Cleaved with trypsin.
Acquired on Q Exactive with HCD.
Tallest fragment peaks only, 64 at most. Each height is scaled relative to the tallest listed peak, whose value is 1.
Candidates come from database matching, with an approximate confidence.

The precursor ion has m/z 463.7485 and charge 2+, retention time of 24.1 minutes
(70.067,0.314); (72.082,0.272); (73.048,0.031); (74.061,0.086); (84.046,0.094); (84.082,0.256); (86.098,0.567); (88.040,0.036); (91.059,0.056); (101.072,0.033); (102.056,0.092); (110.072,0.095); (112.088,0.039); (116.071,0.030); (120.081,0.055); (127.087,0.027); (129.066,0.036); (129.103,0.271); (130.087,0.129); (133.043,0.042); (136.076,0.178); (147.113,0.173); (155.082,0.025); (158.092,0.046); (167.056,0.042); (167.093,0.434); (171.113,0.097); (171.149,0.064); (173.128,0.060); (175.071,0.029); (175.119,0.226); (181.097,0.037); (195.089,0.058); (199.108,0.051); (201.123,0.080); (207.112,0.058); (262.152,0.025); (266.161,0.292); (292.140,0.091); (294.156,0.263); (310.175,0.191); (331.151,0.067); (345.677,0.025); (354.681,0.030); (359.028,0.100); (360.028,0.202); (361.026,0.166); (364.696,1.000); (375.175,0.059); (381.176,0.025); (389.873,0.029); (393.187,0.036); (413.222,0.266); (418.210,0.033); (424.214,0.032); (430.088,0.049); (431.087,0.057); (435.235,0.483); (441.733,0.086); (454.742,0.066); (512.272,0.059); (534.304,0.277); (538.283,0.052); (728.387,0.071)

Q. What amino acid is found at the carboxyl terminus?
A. R, that is, arginine.

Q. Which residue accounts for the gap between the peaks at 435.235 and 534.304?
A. Measured gap 99.069 versus residue mass 99.068: a match to valine (V).

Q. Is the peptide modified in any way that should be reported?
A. Yep: carbamidomethylation on H3.

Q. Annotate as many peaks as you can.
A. 175.119 (y1), 435.235 (y3), 534.304 (y4), 728.387 (y5), 364.696 (y5++), 413.222 (y6++), 199.108 (b2), 393.187 (b3), 158.092 (y1-NH3), 418.210 (y3-NH3), 181.097 (b2-H2O), 375.175 (b3-H2O), 74.061 (a1), 171.113 (a2), 454.742 (precursor-H2O++), 266.161 (int H(+57.02)V-CO), 292.140 (int PH(+57.02)), 294.156 (int H(+57.02)V), 70.067 (immonium P), 72.082 (immonium V), 110.072 (immonium H), 112.088 (immonium R-NH3), 136.076 (immonium Y)

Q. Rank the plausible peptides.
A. TPH(+57.02)VPYR (probable, 90%)